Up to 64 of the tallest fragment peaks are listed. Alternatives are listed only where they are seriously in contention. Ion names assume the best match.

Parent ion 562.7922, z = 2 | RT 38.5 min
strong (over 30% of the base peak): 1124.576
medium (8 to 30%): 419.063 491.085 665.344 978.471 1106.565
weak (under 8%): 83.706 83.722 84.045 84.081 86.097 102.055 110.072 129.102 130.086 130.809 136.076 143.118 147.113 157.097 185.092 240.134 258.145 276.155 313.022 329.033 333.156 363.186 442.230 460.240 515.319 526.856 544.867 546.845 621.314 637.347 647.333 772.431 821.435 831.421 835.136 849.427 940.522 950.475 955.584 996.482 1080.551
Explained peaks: y(1)+ +K at 147.113, y(2)+ +E at 276.155, y(3)+ +S at 363.186, y(4)+ +P at 460.240, b(5)+ at 665.344, b(7)+ +PS at 849.427, b(8)+ +E at 978.471, y(1)-H2O+ at 129.102, y(1)-NH3+ at 130.086, y(2)-H2O+ at 258.145, y(4)-H2O+ at 442.230, b(5)-H2O+ at 647.333, b(7)-H2O+ at 831.421, a(5)+ at 637.347, a(7)+ at 821.435, a(8)+ at 950.475, precursor+ at 1124.576, immonium E-H2O at 84.045, immonium K-NH3 at 84.081, immonium L/I at 86.097, immonium E at 102.055, immonium Y at 136.076
Suggested sequence: RMYLTPSEK (firm, 98%)
Monoisotopic mass: 1123.5696 Da
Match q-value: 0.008
Order not shown by the fragments: R1-T5

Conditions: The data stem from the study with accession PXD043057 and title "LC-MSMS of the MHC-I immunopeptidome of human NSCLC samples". The sample is from Homo sapiens. The sample: material: lung tumor tissue; clinical group: non-small cell lung carcinoma; extract: MHC class I immunoprecipitation (W6/32), eluted peptides. There was no protease digestion in this experiment. These spectra were measured on orbitrap.